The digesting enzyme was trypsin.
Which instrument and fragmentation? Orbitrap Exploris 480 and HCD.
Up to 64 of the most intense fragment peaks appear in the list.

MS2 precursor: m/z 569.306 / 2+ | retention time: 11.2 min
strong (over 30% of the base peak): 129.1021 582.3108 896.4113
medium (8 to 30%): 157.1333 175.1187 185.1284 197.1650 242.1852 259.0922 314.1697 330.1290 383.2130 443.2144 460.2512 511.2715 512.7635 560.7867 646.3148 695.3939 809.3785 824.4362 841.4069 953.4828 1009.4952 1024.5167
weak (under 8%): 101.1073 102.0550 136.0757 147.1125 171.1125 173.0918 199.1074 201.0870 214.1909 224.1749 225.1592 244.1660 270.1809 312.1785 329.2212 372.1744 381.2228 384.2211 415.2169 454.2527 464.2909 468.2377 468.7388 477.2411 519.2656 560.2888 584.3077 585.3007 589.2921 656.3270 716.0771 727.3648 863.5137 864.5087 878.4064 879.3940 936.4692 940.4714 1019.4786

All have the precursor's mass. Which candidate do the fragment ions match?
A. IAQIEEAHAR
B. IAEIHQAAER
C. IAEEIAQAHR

Option: C; peptide: IAEEIAQAHR. Matches among the b and y ions: 8 for A, 8 for B and 14 for C.

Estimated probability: 99%
Fragment assignments: 102.06 -> imm. E, 157.13 -> a2, 175.12 -> y1, 185.13 -> b2, 312.18 -> y2, 314.17 -> b3, 330.13 -> int. AEE, 372.17 -> int. EEI, 383.21 -> y3, 384.22 -> int. IAQA, 415.22 -> a4, 443.21 -> b4, 468.24 -> y8-H2O 2+, 468.74 -> y8-NH3 2+, 477.24 -> y8 2+, 511.27 -> y4, 512.76 -> y9 2+, 560.29 -> prec-H2O 2+, 560.79 -> prec-NH3 2+, 582.31 -> y5, 695.39 -> y6, 824.44 -> y7, 936.47 -> y8-NH3, 953.48 -> y8, 1024.52 -> y9
Probable co-eluting peptide: TPVNAAMAAHR, charge 2, m/z 569.79; its peaks: 199.11 -> b2, 454.25 -> y4, 656.33 -> y6, 727.36 -> y7, 841.41 -> y8, 940.47 -> y9